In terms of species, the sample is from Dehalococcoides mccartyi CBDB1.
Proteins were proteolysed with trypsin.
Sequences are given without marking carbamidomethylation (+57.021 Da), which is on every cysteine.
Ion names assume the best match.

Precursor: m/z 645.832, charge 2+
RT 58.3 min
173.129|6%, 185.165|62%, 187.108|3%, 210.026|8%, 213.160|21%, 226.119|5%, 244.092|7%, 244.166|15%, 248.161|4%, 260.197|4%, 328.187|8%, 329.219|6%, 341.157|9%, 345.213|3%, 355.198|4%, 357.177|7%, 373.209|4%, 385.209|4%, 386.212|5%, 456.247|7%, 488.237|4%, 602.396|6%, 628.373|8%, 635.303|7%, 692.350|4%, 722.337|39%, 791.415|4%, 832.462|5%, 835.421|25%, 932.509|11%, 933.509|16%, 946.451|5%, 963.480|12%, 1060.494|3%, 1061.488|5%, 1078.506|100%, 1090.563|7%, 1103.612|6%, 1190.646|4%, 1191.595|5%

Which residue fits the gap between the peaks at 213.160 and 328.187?
The gap equals 115.027 and corresponds to aspartate (D), which has a residue mass of 115.027.

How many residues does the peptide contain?
Length: 11 residues.

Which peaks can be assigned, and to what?
y9 at 1078.506; a2 at 185.165; y6 at 722.337; y7 at 835.421; b2 at 213.160; y2 at 244.166; y8 at 963.480; b3 at 328.187; b4 at 456.247; int. DQ at 244.092; y5 at 635.303; int. IDQ at 357.177; y10 at 1191.595; y9-NH3 at 1061.488; y8-NH3 at 946.451; y4 at 488.237; y3 at 373.209; y3-H2O at 355.198; y9-H2O at 1060.494

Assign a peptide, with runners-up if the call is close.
{"VIDQLSFDEPK": 0.99}

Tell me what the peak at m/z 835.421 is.
The signal at m/z 835.421 corresponds to y7, namely the last 7 residues (LSFDEPK), charge 1+.

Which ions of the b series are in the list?
b2, b3 and b4.

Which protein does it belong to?
Large ribosomal subunit protein uL4 (rplD, Q3ZZM3), residues 124 to 134.

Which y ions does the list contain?
y2, y3, y4, y5, y6, y7, y8, y9 and y10.